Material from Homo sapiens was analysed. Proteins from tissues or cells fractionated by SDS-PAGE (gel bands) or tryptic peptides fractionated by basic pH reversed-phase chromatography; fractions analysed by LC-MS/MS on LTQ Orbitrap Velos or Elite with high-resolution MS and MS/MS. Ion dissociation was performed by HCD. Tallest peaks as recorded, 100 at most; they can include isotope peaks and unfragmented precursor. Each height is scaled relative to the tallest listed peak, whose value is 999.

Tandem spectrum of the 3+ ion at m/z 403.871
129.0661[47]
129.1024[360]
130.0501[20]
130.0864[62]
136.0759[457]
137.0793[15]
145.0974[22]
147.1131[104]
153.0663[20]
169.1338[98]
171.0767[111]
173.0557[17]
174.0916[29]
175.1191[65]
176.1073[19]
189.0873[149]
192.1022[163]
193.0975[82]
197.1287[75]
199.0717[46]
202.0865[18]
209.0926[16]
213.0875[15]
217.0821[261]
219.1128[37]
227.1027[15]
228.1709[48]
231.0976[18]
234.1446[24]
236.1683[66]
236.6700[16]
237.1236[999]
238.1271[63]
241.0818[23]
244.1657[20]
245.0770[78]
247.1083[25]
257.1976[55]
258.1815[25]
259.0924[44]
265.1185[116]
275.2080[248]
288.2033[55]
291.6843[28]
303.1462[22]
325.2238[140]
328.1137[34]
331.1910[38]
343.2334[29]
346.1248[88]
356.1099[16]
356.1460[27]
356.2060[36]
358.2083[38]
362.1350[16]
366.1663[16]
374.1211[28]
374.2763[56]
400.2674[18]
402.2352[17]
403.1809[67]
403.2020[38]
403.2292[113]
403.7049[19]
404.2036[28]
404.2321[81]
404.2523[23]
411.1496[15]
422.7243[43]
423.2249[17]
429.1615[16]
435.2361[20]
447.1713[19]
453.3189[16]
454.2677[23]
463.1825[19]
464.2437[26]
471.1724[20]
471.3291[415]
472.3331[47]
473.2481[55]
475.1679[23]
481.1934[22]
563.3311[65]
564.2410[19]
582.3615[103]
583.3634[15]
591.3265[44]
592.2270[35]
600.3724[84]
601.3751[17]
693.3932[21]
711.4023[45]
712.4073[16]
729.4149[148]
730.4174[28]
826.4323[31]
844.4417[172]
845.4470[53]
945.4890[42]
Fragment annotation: 147.1131 [y1]; 275.2080 [y2]; 374.2763 [y3]; 471.3291 [y4]; 236.1683 [y4^2+]; 600.3724 [y5]; 729.4149 [y6]; 844.4417 [y7]; 422.7243 [y7^2+]; 945.4890 [y8]; 473.2481 [y8^2+]; 265.1185 [b2]; 366.1663 [b3]; 481.1934 [b4]; 129.1024 [y1-H2O]; 130.0864 [y1-NH3]; 257.1976 [y2-H2O]; 258.1815 [y2-NH3]; 453.3189 [y4-H2O]; 582.3615 [y5-H2O]; 291.6843 [y5-H2O^2+]; 711.4023 [y6-H2O]; 356.2060 [y6-H2O^2+]; 826.4323 [y7-H2O]; 464.2437 [y8-H2O^2+]; 247.1083 [b2-H2O]; 463.1825 [b4-H2O]; 592.2270 [b5-H2O]; 237.1236 [a2]; 169.1338 [int. PV-CO]; 189.0873 [int. TD-CO]; 197.1287 [int. PV]; 199.0717 [int. TD-H2O]; 209.0926 [int. EP-H2O]; 217.0821 [int. TD]; 227.1027 [int. EP]; 228.1709 [int. VK]; 231.0976 [int. EE-CO]; 241.0818 [int. EE-H2O]; 245.0770 [int. DE]; 259.0924 [int. EE]; 325.2238 [int. PVK]; 328.1137 [int. TDE-H2O]; 346.1248 [int. TDE]; 356.1099 [int. DEE-H2O]; 356.1460 [int. EEP]; 374.1211 [int. DEE]; 454.2677 [int. EPVK]; 471.1724 [int. DEEP]; 475.1679 [int. TDEE]; 136.0759 [imm. Y]; 137.0793 [imm. Y isotope]; 236.6700 [y4^2+ isotope]; 238.1271 [a2 isotope]; 423.2249 [y7^2+ isotope]; 472.3331 [y4 isotope]; 583.3634 [y5-H2O isotope]; 601.3751 [y5 isotope]; 712.4073 [y6-H2O isotope]; 730.4174 [y6 isotope]; 845.4470 [y7 isotope]
Matches: {"TYTDEEPVKK": "99%"}
Intensity explained: 78%; Bonds covered: 8 of 9; From protein: Heterogeneous nuclear ribonucleoprotein D-like (HNRNPDL, O14979); Residues: 280-289; Species: Homo sapiens; Neutral mass: 1208.591 Da; Order not shown by the fragments: T1-Y2